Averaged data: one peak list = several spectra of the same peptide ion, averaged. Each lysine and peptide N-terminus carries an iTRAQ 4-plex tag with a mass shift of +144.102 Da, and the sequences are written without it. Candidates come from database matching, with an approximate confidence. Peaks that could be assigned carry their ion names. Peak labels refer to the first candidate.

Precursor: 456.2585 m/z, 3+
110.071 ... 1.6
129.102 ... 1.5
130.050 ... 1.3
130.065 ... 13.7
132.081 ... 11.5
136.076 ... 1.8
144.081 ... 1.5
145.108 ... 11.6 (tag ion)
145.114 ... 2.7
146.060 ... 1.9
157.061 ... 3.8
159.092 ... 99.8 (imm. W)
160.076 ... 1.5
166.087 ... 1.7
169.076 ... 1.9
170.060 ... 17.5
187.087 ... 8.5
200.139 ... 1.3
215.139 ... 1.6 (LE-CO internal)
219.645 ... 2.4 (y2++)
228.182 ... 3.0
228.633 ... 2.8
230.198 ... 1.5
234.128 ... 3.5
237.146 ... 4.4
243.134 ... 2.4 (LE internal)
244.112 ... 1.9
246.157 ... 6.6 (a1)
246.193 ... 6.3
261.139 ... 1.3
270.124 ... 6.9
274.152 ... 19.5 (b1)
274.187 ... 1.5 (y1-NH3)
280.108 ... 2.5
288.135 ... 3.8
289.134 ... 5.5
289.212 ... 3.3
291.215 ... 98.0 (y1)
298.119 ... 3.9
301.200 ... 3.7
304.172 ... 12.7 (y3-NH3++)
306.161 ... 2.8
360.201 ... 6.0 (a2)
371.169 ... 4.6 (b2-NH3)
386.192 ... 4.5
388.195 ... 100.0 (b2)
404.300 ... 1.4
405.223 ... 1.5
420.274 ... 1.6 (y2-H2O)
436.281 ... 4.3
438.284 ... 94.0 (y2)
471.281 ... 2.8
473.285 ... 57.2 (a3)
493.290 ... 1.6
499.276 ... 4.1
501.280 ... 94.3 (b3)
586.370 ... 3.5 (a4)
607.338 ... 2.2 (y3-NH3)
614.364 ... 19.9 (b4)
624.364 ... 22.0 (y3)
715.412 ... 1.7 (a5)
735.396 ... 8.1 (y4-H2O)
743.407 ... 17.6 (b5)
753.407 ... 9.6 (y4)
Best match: ENILEWFK
Estimated confidence: confident, 99%
Could also be: none in contention
Chemical formula: C60[13C]6H99N13[15N]2O16 | Bond coverage: 7 of 7 | Order not shown by the fragments: none

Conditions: In terms of species, the sample is from Plasmodium falciparum. Fragmentation: HCD.